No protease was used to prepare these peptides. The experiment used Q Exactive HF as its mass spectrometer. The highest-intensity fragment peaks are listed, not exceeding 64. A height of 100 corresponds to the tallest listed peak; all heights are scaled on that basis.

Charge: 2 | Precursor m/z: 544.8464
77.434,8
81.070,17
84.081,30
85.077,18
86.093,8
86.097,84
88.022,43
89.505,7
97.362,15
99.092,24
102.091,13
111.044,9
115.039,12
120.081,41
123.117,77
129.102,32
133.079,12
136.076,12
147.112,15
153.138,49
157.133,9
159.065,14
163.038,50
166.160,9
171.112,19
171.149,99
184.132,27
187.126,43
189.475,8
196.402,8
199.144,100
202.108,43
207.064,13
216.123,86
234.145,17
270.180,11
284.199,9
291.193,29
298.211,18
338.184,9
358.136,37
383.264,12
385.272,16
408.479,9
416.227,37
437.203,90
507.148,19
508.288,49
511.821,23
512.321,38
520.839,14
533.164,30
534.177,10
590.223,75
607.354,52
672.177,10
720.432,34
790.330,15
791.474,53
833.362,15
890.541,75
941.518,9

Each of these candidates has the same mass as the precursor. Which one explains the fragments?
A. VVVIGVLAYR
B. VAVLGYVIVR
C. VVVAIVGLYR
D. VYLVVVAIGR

C, i.e. VVVAIVGLYR.

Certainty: secure
Marked peaks: 199.144 [b2], 171.149 [a2], 86.097 [immonium L/I], 890.541 [y8], 791.474 [y7], 607.354 [y5], 508.288 [y4], 720.432 [y6], 298.211 [b3], 383.264 [int VVAI], 136.076 [immonium Y], 270.180 [int VVA], 338.184 [y2]